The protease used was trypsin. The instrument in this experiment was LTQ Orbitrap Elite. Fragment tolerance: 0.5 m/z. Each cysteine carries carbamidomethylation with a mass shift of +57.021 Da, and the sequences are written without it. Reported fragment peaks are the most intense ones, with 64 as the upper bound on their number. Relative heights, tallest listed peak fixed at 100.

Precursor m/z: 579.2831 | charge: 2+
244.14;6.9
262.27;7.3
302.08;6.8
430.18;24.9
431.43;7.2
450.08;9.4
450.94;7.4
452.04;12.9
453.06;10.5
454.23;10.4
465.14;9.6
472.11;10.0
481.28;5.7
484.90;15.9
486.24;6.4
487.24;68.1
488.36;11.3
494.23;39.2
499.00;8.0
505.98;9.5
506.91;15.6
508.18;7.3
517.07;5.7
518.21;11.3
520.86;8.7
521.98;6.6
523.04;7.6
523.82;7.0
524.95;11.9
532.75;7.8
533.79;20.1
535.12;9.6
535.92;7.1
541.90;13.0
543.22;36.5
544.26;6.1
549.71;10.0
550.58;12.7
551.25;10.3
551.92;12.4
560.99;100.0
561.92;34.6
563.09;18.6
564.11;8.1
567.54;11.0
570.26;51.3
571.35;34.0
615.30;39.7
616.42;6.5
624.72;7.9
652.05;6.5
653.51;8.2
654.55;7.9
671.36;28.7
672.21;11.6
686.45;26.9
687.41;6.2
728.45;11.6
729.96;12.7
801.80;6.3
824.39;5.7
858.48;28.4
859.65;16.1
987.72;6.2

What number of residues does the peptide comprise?
Peptide length = 12 residues.

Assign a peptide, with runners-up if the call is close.
GLEGDAQGPASR - secure, 99%

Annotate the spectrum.
487.24 y5 | 570.26 parent-H2O++ | 615.30 y6 | 494.23 y10++ | 543.22 b6 | 671.36 b7 | 858.48 y9 | 686.45 y7 | 430.18 y4 | 859.65 y9 isotope | 672.21 b7 isotope | 728.45 b8 | 488.36 y5 isotope | 472.11 b5 | 262.27 y2 | 244.14 y2-H2O | 616.42 y6 isotope | 687.41 y7 isotope | 544.26 b6 isotope

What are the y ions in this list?
y2, y4, y5, y6, y7, y9 and y10.

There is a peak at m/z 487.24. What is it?
That's y5 at m/z 487.24, in other words the last 5 residues (GPASR), charge 1+.

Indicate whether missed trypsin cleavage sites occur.
It has none.